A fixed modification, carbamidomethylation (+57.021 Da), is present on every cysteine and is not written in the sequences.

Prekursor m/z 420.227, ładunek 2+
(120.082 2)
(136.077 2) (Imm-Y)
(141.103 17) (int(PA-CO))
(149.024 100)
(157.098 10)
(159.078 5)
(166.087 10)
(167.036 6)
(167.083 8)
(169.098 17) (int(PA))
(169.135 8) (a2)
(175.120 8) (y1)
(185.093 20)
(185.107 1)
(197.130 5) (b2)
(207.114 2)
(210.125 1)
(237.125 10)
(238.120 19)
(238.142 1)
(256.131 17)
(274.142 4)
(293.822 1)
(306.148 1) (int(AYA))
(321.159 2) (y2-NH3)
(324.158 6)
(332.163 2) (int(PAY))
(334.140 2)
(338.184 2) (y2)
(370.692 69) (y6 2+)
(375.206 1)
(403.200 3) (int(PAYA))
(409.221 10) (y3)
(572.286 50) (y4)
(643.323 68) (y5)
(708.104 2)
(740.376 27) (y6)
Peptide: VPAYAYR [very strong]
Molecular formula: C40H58N10O10
Monoisotopic mass: 838.4337 Da
Bond coverage: 6 of 6
Source protein: Sialidase-2 (NEU2, Q9Y3R4)

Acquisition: The sample was sourced from Homo sapiens. The technique used to fragment the peptides was HCD.